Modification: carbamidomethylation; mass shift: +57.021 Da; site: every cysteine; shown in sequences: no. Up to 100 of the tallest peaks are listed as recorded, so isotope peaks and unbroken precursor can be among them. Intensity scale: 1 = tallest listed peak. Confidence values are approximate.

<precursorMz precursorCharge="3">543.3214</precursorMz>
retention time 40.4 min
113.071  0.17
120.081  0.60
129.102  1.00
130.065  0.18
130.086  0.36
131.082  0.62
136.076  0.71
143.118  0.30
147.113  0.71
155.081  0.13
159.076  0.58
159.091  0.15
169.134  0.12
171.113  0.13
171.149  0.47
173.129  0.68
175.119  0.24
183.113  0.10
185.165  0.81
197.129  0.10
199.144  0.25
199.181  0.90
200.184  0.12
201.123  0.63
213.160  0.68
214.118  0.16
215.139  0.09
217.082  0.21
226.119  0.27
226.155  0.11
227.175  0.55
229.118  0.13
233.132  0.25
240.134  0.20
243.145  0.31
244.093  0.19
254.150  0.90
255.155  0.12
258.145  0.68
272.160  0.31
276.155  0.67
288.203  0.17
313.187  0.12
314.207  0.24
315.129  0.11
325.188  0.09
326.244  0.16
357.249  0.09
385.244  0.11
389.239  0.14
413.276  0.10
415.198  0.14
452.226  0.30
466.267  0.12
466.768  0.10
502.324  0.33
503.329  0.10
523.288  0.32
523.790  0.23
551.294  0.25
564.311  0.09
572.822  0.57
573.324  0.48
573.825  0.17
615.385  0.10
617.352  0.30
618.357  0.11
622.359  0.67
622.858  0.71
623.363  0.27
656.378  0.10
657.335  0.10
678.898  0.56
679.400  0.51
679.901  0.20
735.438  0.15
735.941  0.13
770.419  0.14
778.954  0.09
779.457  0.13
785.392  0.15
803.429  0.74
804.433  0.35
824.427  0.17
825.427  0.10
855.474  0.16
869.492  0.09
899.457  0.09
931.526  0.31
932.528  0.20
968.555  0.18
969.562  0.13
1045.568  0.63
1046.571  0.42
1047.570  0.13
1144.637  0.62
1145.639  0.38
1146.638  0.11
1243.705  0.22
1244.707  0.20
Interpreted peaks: 129.102 (y1-H2O), 199.181 (int. II-CO), 254.150 (b3-H2O), 185.165 (int. IV-CO), 803.429 (y6), 147.113 (y1), 622.858 (y10^2 isotope), 213.160 (int. IV), 173.129 (int. SI-CO), 258.145 (y2-H2O), 276.155 (y2), 622.359 (y10^2), 201.123 (int. SI), 1045.568 (y8), 131.082 (a2), 1144.637 (y9), 159.076 (b2), 572.822 (y9^2), 678.898 (y11^2), 227.175 (int. II), 679.400 (y11^2 isotope), 573.324 (y9^2 isotope), 171.149 (int. VV-CO), 1046.571 (y8 isotope), 1145.639 (y9 isotope), 130.086 (y1-NH3), 804.433 (y6 isotope), 502.324 (y4), 523.288 (y8^2), 272.160 (b3), 243.145 (int. NK), 931.526 (y7), 617.352 (y5), 623.363 (y10^2 2nd isotope), 199.144 (int. VV), 314.207 (int. SII), 523.790 (y8^2 isotope), 1243.705 (y10), 1244.707 (y10 isotope), 679.901 (y11^2 2nd isotope), 932.528 (y7 isotope), 573.825 (y9^2 2nd isotope), 214.118 (int. VN), 326.244 (int. IIV), 159.091 (imm(W)), 735.438 (y12^2), 389.239 (y3), 415.198 (int. WDL), 1047.570 (y8 2nd isotope), 229.118 (int. DL), 779.457 (y13^2 isotope), 735.941 (y12^2 isotope), 466.267 (y7^2), 200.184 (int. II-CO isotope), 313.187 (int. VVN), 255.155 (b3-H2O isotope), 385.244 (b4), 618.357 (y5 isotope), 1146.638 (y9 2nd isotope), 503.329 (y4 isotope), 466.768 (y7^2 isotope), 183.113 (int. SI-H2O), 413.276 (int. SIIV), 778.954 (y13^2), 564.311 (y9-NH3^2), 357.249 (a4)
Sequence: ASIIVVNKWDLIEK
Match probability: 99%
Other candidates: none in contention
PTMs: none
Theoretical neutral mass: 1626.9345 Da
Precursor mass error: +4.8 ppm
Intensity explained: 79%
Bonds covered: 13 of 13
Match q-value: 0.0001
Protein: GTPase Der (der, A3DE77)

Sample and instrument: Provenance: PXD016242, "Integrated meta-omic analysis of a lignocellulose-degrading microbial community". Proteins were cut into peptides with trypsin. MS instrument: Q Exactive | fragmentation: HCD.